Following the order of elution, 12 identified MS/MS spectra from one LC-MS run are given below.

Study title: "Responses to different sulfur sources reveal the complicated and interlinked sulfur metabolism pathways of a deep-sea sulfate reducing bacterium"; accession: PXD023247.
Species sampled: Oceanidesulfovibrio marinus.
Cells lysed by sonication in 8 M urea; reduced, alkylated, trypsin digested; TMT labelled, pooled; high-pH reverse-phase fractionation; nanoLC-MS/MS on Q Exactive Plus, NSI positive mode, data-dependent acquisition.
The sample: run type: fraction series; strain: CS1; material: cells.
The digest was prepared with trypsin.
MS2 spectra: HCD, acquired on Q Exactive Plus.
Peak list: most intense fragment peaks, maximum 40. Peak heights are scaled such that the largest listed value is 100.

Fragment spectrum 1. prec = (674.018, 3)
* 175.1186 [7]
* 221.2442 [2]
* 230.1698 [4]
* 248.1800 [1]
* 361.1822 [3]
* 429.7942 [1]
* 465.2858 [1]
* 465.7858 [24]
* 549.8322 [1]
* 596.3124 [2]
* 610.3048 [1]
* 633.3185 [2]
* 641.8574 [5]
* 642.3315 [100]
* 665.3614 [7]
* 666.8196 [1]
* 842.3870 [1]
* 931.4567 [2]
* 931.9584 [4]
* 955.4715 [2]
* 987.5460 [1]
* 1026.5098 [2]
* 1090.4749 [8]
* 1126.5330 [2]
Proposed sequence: [TMT6plex]-VEK[TMT6plex]DPAC[Carbamidomethyl]EGGAC[Carbamidomethyl]LR (probable)
Ions assigned:
* 175.1186 [7] (y1)
* 221.2442 [2] (?)
* 230.1698 [4] (whole tag)
* 248.1800 [1] (?)
* 361.1822 [3] (?)
* 429.7942 [1] (?)
* 465.2858 [1] (?)
* 465.7858 [24] (b4²⁺)
* 549.8322 [1] (b6²⁺)
* 596.3124 [2] (?)
* 610.3048 [1] (?)
* 633.3185 [2] (y6)
* 641.8574 [5] (?)
* 642.3315 [100] (?)
* 665.3614 [7] (?)
* 666.8196 [1] (?)
* 842.3870 [1] (?)
* 931.4567 [2] (?)
* 931.9584 [4] (?)
* 955.4715 [2] (?)
* 987.5460 [1] (?)
* 1026.5098 [2] (?)
* 1090.4749 [8] (y10)
* 1126.5330 [2] (?)

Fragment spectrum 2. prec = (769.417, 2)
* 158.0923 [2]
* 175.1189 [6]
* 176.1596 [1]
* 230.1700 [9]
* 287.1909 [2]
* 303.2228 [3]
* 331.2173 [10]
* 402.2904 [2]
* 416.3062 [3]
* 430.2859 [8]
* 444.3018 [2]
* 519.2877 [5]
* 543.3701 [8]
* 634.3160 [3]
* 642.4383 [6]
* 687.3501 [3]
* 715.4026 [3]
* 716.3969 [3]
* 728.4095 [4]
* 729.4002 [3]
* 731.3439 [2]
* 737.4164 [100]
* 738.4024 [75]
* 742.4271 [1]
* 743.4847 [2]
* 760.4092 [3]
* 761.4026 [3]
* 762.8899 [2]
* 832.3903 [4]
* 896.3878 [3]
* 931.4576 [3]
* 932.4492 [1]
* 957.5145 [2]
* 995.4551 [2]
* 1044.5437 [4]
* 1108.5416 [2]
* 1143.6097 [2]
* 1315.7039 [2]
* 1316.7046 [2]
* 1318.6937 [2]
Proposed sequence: [TMT6plex]-TVLVTGGTGSM[Oxidation]GGR (probable)
Ions assigned:
* 158.0923 [2] (y1-NH3)
* 175.1189 [6] (y1)
* 176.1596 [1] (?)
* 230.1700 [9] (whole tag)
* 287.1909 [2] (?)
* 303.2228 [3] (a1)
* 331.2173 [10] (b1)
* 402.2904 [2] (a2)
* 416.3062 [3] (?)
* 430.2859 [8] (b2)
* 444.3018 [2] (?)
* 519.2877 [5] (?)
* 543.3701 [8] (b3)
* 634.3160 [3] (?)
* 642.4383 [6] (b4)
* 687.3501 [3] (?)
* 715.4026 [3] (?)
* 716.3969 [3] (?)
* 728.4095 [4] (?)
* 729.4002 [3] (?)
* 731.3439 [2] (y9-CH4SO)
* 737.4164 [100] (prec-CH4SO²⁺)
* 738.4024 [75] (?)
* 742.4271 [1] (?)
* 743.4847 [2] (b5)
* 760.4092 [3] (prec-H2O²⁺)
* 761.4026 [3] (?)
* 762.8899 [2] (?)
* 832.3903 [4] (y10-CH4SO)
* 896.3878 [3] (y10)
* 931.4576 [3] (y11-CH4SO)
* 932.4492 [1] (?)
* 957.5145 [2] (?)
* 995.4551 [2] (y11)
* 1044.5437 [4] (y12-CH4SO)
* 1108.5416 [2] (y12)
* 1143.6097 [2] (y13-CH4SO)
* 1315.7039 [2] (?)
* 1316.7046 [2] (?)
* 1318.6937 [2] (?)

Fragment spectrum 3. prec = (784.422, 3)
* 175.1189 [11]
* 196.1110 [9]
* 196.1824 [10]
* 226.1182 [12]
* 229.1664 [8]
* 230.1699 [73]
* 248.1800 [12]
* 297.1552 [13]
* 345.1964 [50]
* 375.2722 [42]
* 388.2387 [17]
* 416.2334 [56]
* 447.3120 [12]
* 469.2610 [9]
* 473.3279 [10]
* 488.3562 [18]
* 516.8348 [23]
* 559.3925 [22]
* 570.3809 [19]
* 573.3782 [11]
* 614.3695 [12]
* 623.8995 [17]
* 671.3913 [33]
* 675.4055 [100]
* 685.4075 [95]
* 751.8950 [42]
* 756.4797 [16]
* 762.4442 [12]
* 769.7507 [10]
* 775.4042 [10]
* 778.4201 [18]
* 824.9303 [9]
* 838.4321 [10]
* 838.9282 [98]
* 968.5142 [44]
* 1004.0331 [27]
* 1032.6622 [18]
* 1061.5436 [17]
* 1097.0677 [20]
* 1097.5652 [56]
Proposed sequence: [TMT6plex]-DAPC[Carbamidomethyl]C[Carbamidomethyl]GGSATIK[TMT6plex]PMAK[TMT6plex] (probable)
Ions assigned:
* 175.1189 [11] (?)
* 196.1110 [9] (?)
* 196.1824 [10] (?)
* 226.1182 [12] (?)
* 229.1664 [8] (?)
* 230.1699 [73] (whole tag)
* 248.1800 [12] (?)
* 297.1552 [13] (?)
* 345.1964 [50] (b1)
* 375.2722 [42] (?)
* 388.2387 [17] (a2)
* 416.2334 [56] (b2)
* 447.3120 [12] (y2)
* 469.2610 [9] (?)
* 473.3279 [10] (?)
* 488.3562 [18] (?)
* 516.8348 [23] (y5²⁺)
* 559.3925 [22] (?)
* 570.3809 [19] (?)
* 573.3782 [11] (y6²⁺)
* 614.3695 [12] (?)
* 623.8995 [17] (y7²⁺)
* 671.3913 [33] (?)
* 675.4055 [100] (y4)
* 685.4075 [95] (?)
* 751.8950 [42] (?)
* 756.4797 [16] (?)
* 762.4442 [12] (?)
* 769.7507 [10] (?)
* 775.4042 [10] (?)
* 778.4201 [18] (prec-H2O³⁺)
* 824.9303 [9] (?)
* 838.4321 [10] (?)
* 838.9282 [98] (b12²⁺)
* 968.5142 [44] (y14²⁺)
* 1004.0331 [27] (y15²⁺)
* 1032.6622 [18] (y5)
* 1061.5436 [17] (?)
* 1097.0677 [20] (?)
* 1097.5652 [56] (?)

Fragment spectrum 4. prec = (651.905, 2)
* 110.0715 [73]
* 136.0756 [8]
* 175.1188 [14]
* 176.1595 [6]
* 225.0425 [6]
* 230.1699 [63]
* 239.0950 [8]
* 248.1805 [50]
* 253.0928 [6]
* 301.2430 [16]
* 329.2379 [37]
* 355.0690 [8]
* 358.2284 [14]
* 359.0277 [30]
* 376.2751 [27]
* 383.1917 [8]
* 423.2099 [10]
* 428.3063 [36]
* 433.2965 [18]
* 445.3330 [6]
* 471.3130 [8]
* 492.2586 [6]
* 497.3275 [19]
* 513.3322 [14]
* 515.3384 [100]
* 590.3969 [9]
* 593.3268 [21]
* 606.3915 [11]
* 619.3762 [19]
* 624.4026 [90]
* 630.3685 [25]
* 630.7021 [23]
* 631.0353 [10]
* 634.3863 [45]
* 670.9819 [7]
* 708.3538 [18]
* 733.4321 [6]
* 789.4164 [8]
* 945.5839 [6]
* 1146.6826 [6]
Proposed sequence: [TMT6plex]-QLVEEVK[TMT6plex] (probable)
Ions assigned:
* 110.0715 [73] (?)
* 136.0756 [8] (?)
* 175.1188 [14] (?)
* 176.1595 [6] (?)
* 225.0425 [6] (?)
* 230.1699 [63] (whole tag)
* 239.0950 [8] (?)
* 248.1805 [50] (?)
* 253.0928 [6] (?)
* 301.2430 [16] (?)
* 329.2379 [37] (?)
* 355.0690 [8] (?)
* 358.2284 [14] (b1)
* 359.0277 [30] (?)
* 376.2751 [27] (y1)
* 383.1917 [8] (?)
* 423.2099 [10] (?)
* 428.3063 [36] (?)
* 433.2965 [18] (?)
* 445.3330 [6] (?)
* 471.3130 [8] (b2)
* 492.2586 [6] (?)
* 497.3275 [19] (?)
* 513.3322 [14] (?)
* 515.3384 [100] (?)
* 590.3969 [9] (?)
* 593.3268 [21] (?)
* 606.3915 [11] (?)
* 619.3762 [19] (?)
* 624.4026 [90] (?)
* 630.3685 [25] (?)
* 630.7021 [23] (?)
* 631.0353 [10] (?)
* 634.3863 [45] (?)
* 670.9819 [7] (?)
* 708.3538 [18] (?)
* 733.4321 [6] (y4)
* 789.4164 [8] (?)
* 945.5839 [6] (y6)
* 1146.6826 [6] (?)

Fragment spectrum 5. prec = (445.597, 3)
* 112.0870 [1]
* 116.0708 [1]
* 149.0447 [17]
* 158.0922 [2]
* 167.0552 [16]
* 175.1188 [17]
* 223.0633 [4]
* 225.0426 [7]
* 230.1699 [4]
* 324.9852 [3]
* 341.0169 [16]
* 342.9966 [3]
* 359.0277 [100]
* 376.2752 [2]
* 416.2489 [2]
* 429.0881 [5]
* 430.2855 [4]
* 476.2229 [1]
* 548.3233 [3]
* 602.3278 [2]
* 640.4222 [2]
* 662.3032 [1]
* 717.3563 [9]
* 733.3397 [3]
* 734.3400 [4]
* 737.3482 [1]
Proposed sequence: [TMT6plex]-SLPLM[Oxidation]GDK[TMT6plex] (probable)
Ions assigned:
* 112.0870 [1] (?)
* 116.0708 [1] (?)
* 149.0447 [17] (?)
* 158.0922 [2] (?)
* 167.0552 [16] (?)
* 175.1188 [17] (?)
* 223.0633 [4] (?)
* 225.0426 [7] (?)
* 230.1699 [4] (whole tag)
* 324.9852 [3] (?)
* 341.0169 [16] (?)
* 342.9966 [3] (?)
* 359.0277 [100] (?)
* 376.2752 [2] (y1)
* 416.2489 [2] (?)
* 429.0881 [5] (?)
* 430.2855 [4] (b2)
* 476.2229 [1] (?)
* 548.3233 [3] (y3)
* 602.3278 [2] (?)
* 640.4222 [2] (b4)
* 662.3032 [1] (?)
* 717.3563 [9] (?)
* 733.3397 [3] (?)
* 734.3400 [4] (?)
* 737.3482 [1] (?)

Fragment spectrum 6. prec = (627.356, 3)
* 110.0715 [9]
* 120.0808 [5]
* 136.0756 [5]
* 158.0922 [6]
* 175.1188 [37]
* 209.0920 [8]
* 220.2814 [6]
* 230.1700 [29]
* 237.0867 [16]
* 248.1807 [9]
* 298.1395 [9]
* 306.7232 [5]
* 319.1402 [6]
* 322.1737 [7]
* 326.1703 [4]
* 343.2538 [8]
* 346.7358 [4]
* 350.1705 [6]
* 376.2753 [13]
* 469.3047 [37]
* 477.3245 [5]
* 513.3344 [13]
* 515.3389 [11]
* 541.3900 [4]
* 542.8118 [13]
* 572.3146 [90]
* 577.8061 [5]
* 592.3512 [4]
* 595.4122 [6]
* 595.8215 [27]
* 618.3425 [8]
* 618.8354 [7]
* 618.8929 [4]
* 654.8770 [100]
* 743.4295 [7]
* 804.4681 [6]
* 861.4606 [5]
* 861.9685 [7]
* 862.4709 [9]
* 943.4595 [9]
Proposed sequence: [TMT6plex]-ILRPLDAGAGDPSAAAR (probable)
Ions assigned:
* 110.0715 [9] (?)
* 120.0808 [5] (?)
* 136.0756 [5] (?)
* 158.0922 [6] (y1-NH3)
* 175.1188 [37] (y1)
* 209.0920 [8] (?)
* 220.2814 [6] (?)
* 230.1700 [29] (whole tag)
* 237.0867 [16] (?)
* 248.1807 [9] (?)
* 298.1395 [9] (?)
* 306.7232 [5] (b3²⁺)
* 319.1402 [6] (?)
* 322.1737 [7] (?)
* 326.1703 [4] (internal-PLD)
* 343.2538 [8] (b1)
* 346.7358 [4] (b4-NH3²⁺)
* 350.1705 [6] (?)
* 376.2753 [13] (?)
* 469.3047 [37] (b6²⁺)
* 477.3245 [5] (?)
* 513.3344 [13] (?)
* 515.3389 [11] (?)
* 541.3900 [4] (?)
* 542.8118 [13] (?)
* 572.3146 [90] (y6)
* 577.8061 [5] (?)
* 592.3512 [4] (?)
* 595.4122 [6] (b3-NH3)
* 595.8215 [27] (?)
* 618.3425 [8] (?)
* 618.8354 [7] (?)
* 618.8929 [4] (?)
* 654.8770 [100] (b11²⁺)
* 743.4295 [7] (?)
* 804.4681 [6] (?)
* 861.4606 [5] (?)
* 861.9685 [7] (?)
* 862.4709 [9] (?)
* 943.4595 [9] (y11)

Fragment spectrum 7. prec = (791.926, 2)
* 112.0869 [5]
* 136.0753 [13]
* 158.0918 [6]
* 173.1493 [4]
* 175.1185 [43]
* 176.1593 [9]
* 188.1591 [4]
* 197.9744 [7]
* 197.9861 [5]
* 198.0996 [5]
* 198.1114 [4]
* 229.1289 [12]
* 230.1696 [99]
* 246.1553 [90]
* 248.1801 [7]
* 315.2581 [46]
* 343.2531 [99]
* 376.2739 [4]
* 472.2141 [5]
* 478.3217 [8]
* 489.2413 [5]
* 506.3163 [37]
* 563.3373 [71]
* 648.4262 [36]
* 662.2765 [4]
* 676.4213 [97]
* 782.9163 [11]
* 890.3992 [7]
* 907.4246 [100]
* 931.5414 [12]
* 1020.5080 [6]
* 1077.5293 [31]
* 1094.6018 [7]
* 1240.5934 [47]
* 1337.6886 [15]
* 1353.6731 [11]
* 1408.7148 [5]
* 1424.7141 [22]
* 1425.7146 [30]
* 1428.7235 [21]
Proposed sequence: [TMT6plex]-LYGIPSAYGGEAR (secure)
Ions assigned:
* 112.0869 [5] (imm. R-NH3)
* 136.0753 [13] (imm. Y)
* 158.0918 [6] (y1-NH3)
* 173.1493 [4] (?)
* 175.1185 [43] (y1)
* 176.1593 [9] (?)
* 188.1591 [4] (?)
* 197.9744 [7] (?)
* 197.9861 [5] (?)
* 198.0996 [5] (?)
* 198.1114 [4] (?)
* 229.1289 [12] (y2-NH3)
* 230.1696 [99] (whole tag)
* 246.1553 [90] (y2)
* 248.1801 [7] (?)
* 315.2581 [46] (a1)
* 343.2531 [99] (b1)
* 376.2739 [4] (?)
* 472.2141 [5] (y5-NH3)
* 478.3217 [8] (a2)
* 489.2413 [5] (y5)
* 506.3163 [37] (b2)
* 563.3373 [71] (b3)
* 648.4262 [36] (a4)
* 662.2765 [4] (?)
* 676.4213 [97] (b4)
* 782.9163 [11] (prec-H2O²⁺)
* 890.3992 [7] (y9-NH3)
* 907.4246 [100] (y9)
* 931.5414 [12] (b7)
* 1020.5080 [6] (y10)
* 1077.5293 [31] (y11)
* 1094.6018 [7] (b8)
* 1240.5934 [47] (y12)
* 1337.6886 [15] (b11)
* 1353.6731 [11] (?)
* 1408.7148 [5] (b12)
* 1424.7141 [22] (?)
* 1425.7146 [30] (?)
* 1428.7235 [21] (?)

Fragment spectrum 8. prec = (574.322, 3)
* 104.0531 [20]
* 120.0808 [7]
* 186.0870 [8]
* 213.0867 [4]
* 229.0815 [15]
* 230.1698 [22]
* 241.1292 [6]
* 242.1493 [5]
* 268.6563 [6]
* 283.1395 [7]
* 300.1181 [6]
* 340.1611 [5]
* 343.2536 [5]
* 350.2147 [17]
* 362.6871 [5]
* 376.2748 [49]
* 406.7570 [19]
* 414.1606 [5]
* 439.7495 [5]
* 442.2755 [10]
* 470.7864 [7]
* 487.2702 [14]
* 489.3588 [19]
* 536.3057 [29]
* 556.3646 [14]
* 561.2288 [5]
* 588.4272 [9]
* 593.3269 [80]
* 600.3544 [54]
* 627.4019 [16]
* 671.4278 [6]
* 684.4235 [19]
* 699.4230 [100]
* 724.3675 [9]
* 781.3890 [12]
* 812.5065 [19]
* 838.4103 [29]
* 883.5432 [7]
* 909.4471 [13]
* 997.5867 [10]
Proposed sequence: [TMT6plex]-GAELVIAGGMGC[Carbamidomethyl]K[TMT6plex] (secure)
Ions assigned:
* 104.0531 [20] (imm. M)
* 120.0808 [7] (?)
* 186.0870 [8] (internal-AGG)
* 213.0867 [4] (?)
* 229.0815 [15] (?)
* 230.1698 [22] (whole tag)
* 241.1292 [6] (?)
* 242.1493 [5] (internal-IAG)
* 268.6563 [6] (y2²⁺)
* 283.1395 [7] (?)
* 300.1181 [6] (?)
* 340.1611 [5] (?)
* 343.2536 [5] (?)
* 350.2147 [17] (?)
* 362.6871 [5] (y4²⁺)
* 376.2748 [49] (y1)
* 406.7570 [19] (?)
* 414.1606 [5] (?)
* 439.7495 [5] (?)
* 442.2755 [10] (?)
* 470.7864 [7] (?)
* 487.2702 [14] (b3)
* 489.3588 [19] (?)
* 536.3057 [29] (y2)
* 556.3646 [14] (?)
* 561.2288 [5] (?)
* 588.4272 [9] (?)
* 593.3269 [80] (y3)
* 600.3544 [54] (b4)
* 627.4019 [16] (?)
* 671.4278 [6] (a5)
* 684.4235 [19] (?)
* 699.4230 [100] (b5)
* 724.3675 [9] (y4)
* 781.3890 [12] (y5)
* 812.5065 [19] (b6)
* 838.4103 [29] (y6)
* 883.5432 [7] (b7)
* 909.4471 [13] (y7)
* 997.5867 [10] (b9)

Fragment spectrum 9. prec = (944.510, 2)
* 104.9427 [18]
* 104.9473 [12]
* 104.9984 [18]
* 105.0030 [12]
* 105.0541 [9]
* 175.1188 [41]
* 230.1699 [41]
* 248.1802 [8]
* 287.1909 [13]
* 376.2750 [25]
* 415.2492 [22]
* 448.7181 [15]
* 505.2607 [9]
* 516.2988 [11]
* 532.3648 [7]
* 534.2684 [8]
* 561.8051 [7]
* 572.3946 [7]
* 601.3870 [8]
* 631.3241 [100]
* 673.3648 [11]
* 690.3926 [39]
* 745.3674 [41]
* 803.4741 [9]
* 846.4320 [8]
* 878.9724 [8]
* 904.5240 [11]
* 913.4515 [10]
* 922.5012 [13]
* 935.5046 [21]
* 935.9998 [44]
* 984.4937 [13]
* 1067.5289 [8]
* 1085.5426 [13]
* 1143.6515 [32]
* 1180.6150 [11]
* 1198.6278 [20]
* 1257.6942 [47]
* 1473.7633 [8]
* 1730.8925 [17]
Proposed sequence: [TMT6plex]-GQTDNPAATIPSFLAR (secure)
Ions assigned:
* 104.9427 [18] (?)
* 104.9473 [12] (?)
* 104.9984 [18] (?)
* 105.0030 [12] (?)
* 105.0541 [9] (?)
* 175.1188 [41] (y1)
* 230.1699 [41] (whole tag)
* 248.1802 [8] (?)
* 287.1909 [13] (b1)
* 376.2750 [25] (?)
* 415.2492 [22] (b2)
* 448.7181 [15] (?)
* 505.2607 [9] (?)
* 516.2988 [11] (b3)
* 532.3648 [7] (?)
* 534.2684 [8] (?)
* 561.8051 [7] (?)
* 572.3946 [7] (?)
* 601.3870 [8] (?)
* 631.3241 [100] (b4)
* 673.3648 [11] (y6-NH3)
* 690.3926 [39] (y6)
* 745.3674 [41] (b5)
* 803.4741 [9] (y7)
* 846.4320 [8] (?)
* 878.9724 [8] (?)
* 904.5240 [11] (y8)
* 913.4515 [10] (b7)
* 922.5012 [13] (?)
* 935.5046 [21] (prec-H2O²⁺)
* 935.9998 [44] (prec-NH3²⁺)
* 984.4937 [13] (b8)
* 1067.5289 [8] (b9-H2O)
* 1085.5426 [13] (b9)
* 1143.6515 [32] (y11)
* 1180.6150 [11] (b10-H2O)
* 1198.6278 [20] (b10)
* 1257.6942 [47] (y12)
* 1473.7633 [8] (y14)
* 1730.8925 [17] (?)

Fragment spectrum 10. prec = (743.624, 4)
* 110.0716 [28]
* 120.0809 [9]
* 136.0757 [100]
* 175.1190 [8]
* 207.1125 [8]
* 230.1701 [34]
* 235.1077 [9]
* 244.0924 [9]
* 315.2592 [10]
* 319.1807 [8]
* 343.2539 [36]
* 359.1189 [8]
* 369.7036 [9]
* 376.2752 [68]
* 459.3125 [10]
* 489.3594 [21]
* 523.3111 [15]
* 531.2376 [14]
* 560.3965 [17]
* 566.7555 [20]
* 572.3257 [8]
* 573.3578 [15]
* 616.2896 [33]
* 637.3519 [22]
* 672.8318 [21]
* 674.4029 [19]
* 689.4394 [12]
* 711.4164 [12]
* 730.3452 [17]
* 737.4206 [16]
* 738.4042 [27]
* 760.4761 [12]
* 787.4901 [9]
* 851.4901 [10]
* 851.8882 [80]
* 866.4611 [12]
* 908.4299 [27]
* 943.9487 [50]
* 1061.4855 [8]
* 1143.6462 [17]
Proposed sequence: [TMT6plex]-ANC[Carbamidomethyl]GEYHAVIDQDLAYALTNM[Oxidation]K[TMT6plex] (secure)
Ions assigned:
* 110.0716 [28] (imm. H)
* 120.0809 [9] (?)
* 136.0757 [100] (imm. Y)
* 175.1190 [8] (?)
* 207.1125 [8] (internal-AY-CO)
* 230.1701 [34] (whole tag)
* 235.1077 [9] (internal-AY)
* 244.0924 [9] (internal-DQ)
* 315.2592 [10] (?)
* 319.1807 [8] (y3²⁺)
* 343.2539 [36] (?)
* 359.1189 [8] (internal-DQD)
* 369.7036 [9] (y4²⁺)
* 376.2752 [68] (y1)
* 459.3125 [10] (y2-CH4SO)
* 489.3594 [21] (?)
* 523.3111 [15] (y2)
* 531.2376 [14] (b7²⁺)
* 560.3965 [17] (?)
* 566.7555 [20] (b8²⁺)
* 572.3257 [8] (?)
* 573.3578 [15] (y3-CH4SO)
* 616.2896 [33] (b9²⁺)
* 637.3519 [22] (y3)
* 672.8318 [21] (b10²⁺)
* 674.4029 [19] (y4-CH4SO)
* 689.4394 [12] (?)
* 711.4164 [12] (?)
* 730.3452 [17] (b11²⁺)
* 737.4206 [16] (?)
* 738.4042 [27] (y4)
* 760.4761 [12] (?)
* 787.4901 [9] (y5-CH4SO)
* 851.4901 [10] (y5)
* 851.8882 [80] (b13²⁺)
* 866.4611 [12] (?)
* 908.4299 [27] (b14²⁺)
* 943.9487 [50] (b15²⁺)
* 1061.4855 [8] (?)
* 1143.6462 [17] (?)

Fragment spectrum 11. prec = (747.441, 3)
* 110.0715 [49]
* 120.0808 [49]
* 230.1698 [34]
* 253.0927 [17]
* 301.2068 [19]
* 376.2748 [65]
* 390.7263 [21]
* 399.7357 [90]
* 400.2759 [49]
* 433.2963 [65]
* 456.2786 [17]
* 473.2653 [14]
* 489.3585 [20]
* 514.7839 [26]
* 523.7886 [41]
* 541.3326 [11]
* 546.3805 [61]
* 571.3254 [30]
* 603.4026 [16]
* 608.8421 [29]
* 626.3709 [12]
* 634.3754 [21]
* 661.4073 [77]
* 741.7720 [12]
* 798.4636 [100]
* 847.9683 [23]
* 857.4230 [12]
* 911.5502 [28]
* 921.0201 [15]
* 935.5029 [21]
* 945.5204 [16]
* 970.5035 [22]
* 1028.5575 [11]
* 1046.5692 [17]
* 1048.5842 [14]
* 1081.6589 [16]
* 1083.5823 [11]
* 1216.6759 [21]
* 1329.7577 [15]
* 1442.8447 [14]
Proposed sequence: [TMT6plex]-AVPETAFTLGLLHDIGK[TMT6plex] (secure)
Ions assigned:
* 110.0715 [49] (imm. H)
* 120.0808 [49] (imm. F)
* 230.1698 [34] (whole tag)
* 253.0927 [17] (internal-HD)
* 301.2068 [19] (b1)
* 376.2748 [65] (y1)
* 390.7263 [21] (?)
* 399.7357 [90] (y5²⁺)
* 400.2759 [49] (b2)
* 433.2963 [65] (y2)
* 456.2786 [17] (y6²⁺)
* 473.2653 [14] (?)
* 489.3585 [20] (?)
* 514.7839 [26] (?)
* 523.7886 [41] (?)
* 541.3326 [11] (y8²⁺)
* 546.3805 [61] (y3)
* 571.3254 [30] (?)
* 603.4026 [16] (?)
* 608.8421 [29] (?)
* 626.3709 [12] (b4)
* 634.3754 [21] (?)
* 661.4073 [77] (y4)
* 741.7720 [12] (?)
* 798.4636 [100] (?)
* 847.9683 [23] (b14²⁺)
* 857.4230 [12] (?)
* 911.5502 [28] (y6)
* 921.0201 [15] (y15²⁺)
* 935.5029 [21] (?)
* 945.5204 [16] (b7)
* 970.5035 [22] (?)
* 1028.5575 [11] (b8-H2O)
* 1046.5692 [17] (b8)
* 1048.5842 [14] (?)
* 1081.6589 [16] (y8)
* 1083.5823 [11] (?)
* 1216.6759 [21] (b10)
* 1329.7577 [15] (b11)
* 1442.8447 [14] (b12)

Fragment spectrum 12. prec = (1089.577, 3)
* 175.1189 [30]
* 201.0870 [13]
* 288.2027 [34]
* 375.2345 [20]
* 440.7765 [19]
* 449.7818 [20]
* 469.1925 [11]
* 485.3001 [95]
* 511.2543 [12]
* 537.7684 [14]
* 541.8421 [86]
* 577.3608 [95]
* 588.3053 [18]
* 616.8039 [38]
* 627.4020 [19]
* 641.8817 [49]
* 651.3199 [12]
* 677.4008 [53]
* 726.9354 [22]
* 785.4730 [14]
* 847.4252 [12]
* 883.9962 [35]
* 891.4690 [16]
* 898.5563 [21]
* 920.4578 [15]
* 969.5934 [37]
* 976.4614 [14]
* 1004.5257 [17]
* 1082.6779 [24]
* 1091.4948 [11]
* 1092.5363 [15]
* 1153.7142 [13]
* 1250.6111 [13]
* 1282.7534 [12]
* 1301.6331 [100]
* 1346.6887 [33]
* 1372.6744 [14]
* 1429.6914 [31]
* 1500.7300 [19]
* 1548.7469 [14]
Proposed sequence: [TMT6plex]-QVAVGTIALAEAVANEAGAPLDESQQESLR (secure)
Ions assigned:
* 175.1189 [30] (y1)
* 201.0870 [13] (?)
* 288.2027 [34] (y2)
* 375.2345 [20] (y3)
* 440.7765 [19] (?)
* 449.7818 [20] (?)
* 469.1925 [11] (?)
* 485.3001 [95] (?)
* 511.2543 [12] (?)
* 537.7684 [14] (?)
* 541.8421 [86] (?)
* 577.3608 [95] (?)
* 588.3053 [18] (?)
* 616.8039 [38] (?)
* 627.4020 [19] (b4)
* 641.8817 [49] (?)
* 651.3199 [12] (y11²⁺)
* 677.4008 [53] (?)
* 726.9354 [22] (?)
* 785.4730 [14] (b6)
* 847.4252 [12] (y7)
* 883.9962 [35] (?)
* 891.4690 [16] (?)
* 898.5563 [21] (b7)
* 920.4578 [15] (?)
* 969.5934 [37] (b8)
* 976.4614 [14] (y8)
* 1004.5257 [17] (?)
* 1082.6779 [24] (b9)
* 1091.4948 [11] (y9)
* 1092.5363 [15] (?)
* 1153.7142 [13] (b10)
* 1250.6111 [13] (?)
* 1282.7534 [12] (b11)
* 1301.6331 [100] (y11)
* 1346.6887 [33] (?)
* 1372.6744 [14] (y12)
* 1429.6914 [31] (y13)
* 1500.7300 [19] (y14)
* 1548.7469 [14] (?)